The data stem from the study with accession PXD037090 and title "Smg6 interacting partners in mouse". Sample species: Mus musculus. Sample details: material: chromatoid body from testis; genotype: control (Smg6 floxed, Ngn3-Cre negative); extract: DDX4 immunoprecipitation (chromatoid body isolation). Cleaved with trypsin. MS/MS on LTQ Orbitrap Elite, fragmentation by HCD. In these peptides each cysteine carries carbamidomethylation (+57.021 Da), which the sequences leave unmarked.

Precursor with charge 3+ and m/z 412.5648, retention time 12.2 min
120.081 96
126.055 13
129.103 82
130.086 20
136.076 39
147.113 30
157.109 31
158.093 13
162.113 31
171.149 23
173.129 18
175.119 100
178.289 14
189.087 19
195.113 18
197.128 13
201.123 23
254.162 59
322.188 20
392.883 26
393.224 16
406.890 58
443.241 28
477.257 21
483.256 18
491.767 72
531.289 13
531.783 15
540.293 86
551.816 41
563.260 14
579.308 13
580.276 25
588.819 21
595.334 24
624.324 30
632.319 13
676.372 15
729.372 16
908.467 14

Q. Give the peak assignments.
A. 120.081 is immonium F, 136.076 is immonium Y, 157.109 is y1-18, 158.093 is y1-17, 175.119 is y1, 195.113 is internal-PP, 254.162 is b2, 406.890 is precursor-17^3, 443.241 is y6^2, 477.257 is y3-17, 483.256 is y7-17^2, 491.767 is y7^2, 531.289 is b8^2, 531.783 is y8-17^2, 540.293 is y8^2, 595.334 is b5, 624.324 is y4-17

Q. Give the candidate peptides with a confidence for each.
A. RPPPFFYRR (0.99)

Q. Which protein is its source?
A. Y-box-binding protein 2 (Ybx2, Q9Z2C8), residues 226 to 234.

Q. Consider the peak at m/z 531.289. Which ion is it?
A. That peak, m/z 531.289, is b8^2: the first 8 residues (RPPPFFYR), charge 2+.

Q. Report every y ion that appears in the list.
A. y1, y6, y7 and y8.